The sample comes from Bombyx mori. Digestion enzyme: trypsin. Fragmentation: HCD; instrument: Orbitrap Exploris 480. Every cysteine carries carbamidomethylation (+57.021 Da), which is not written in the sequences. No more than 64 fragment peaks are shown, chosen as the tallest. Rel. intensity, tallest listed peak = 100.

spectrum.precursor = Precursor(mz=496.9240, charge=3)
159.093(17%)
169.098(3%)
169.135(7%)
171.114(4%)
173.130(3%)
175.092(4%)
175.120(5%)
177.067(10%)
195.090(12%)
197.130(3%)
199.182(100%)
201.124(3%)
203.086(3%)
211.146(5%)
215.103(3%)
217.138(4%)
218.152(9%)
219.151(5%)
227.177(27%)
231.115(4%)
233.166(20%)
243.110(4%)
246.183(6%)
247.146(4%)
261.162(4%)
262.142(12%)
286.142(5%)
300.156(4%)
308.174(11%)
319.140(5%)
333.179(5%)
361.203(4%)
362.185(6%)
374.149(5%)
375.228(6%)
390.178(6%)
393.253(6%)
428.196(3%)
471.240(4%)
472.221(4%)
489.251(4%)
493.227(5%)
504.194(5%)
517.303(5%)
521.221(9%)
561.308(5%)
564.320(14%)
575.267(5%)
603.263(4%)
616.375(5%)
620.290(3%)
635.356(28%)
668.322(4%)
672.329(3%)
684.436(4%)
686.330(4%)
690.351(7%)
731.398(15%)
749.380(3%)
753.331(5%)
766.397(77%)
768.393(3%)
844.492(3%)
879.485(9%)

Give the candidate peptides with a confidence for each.
1. GHIYQSIEWLDK, probability 0.99

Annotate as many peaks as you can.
{"immonium W": 159.093, "b2": 195.090, "y2": 262.142, "b5 2+": 300.156, "b3": 308.174, "y3": 375.228, "b4": 471.240, "y4": 561.308, "b6-H2O": 668.322, "b6": 686.330, "y5": 690.351}
Probably mixed in: LIMAGNFVK, 2+, precursor 496.79. Ions: b2 227.177, y2 246.183, y3 393.253, y5 564.320, y6 635.356, y7 766.397, y8 879.485